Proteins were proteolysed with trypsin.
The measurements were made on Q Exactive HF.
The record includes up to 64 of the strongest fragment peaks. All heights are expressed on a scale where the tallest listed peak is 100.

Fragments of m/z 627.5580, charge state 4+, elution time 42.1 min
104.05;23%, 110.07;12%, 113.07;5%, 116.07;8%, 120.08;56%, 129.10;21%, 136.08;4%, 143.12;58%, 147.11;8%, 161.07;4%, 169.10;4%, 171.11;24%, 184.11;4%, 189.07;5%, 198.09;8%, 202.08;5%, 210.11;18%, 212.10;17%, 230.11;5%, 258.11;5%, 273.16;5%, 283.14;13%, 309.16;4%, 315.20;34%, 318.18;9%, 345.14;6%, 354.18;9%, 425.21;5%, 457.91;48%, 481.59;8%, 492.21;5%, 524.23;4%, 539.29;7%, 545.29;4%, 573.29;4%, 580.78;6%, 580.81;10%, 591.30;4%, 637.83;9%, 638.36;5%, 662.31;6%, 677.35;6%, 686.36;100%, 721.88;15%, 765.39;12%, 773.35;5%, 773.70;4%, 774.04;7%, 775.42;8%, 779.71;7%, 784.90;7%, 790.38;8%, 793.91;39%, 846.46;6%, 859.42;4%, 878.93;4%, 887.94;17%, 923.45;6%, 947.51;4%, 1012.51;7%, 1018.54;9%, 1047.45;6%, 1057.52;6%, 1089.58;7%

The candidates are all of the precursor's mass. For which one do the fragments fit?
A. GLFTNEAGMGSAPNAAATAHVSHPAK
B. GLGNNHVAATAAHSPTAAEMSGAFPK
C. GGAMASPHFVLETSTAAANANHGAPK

A, GLFTNEAGMGSAPNAAATAHVSHPAK.

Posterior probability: 99%
Explained peaks:
686.36: y14^2
143.12: a2
120.08: Imm-F
457.91: y14^3
793.91: y17^2
315.20: y3
171.11: b2
104.05: Imm-M
129.10: y1-H2O
212.10: internal PN
887.94: y19^2
721.88: y15^2
283.14: internal APN
765.39: y16^2
110.07: Imm-H
580.81: y12^2
637.83: y13^2
1018.54: y10
354.18: internal APNA
318.18: b3
481.59: y15^3
147.11: y1
790.38: b8
775.42: y7
539.29: y5
779.71: y24^3
1089.58: y11
784.90: y17-H2O^2
345.14: internal TNE
923.45: y20^2
677.35: y14-H2O^2
662.31: b6
846.46: y8
1047.45: b11-H2O
258.11: internal EAG
189.07: internal GM
773.35: b8-NH3
492.21: internal FTNE
638.36: y6
425.21: internal PNAAA
184.11: internal PN-CO
878.93: y19-H2O^2
947.51: y9
161.07: internal GM-CO
169.10: internal AP
859.42: y18^2
545.29: y11^2
573.29: y18^3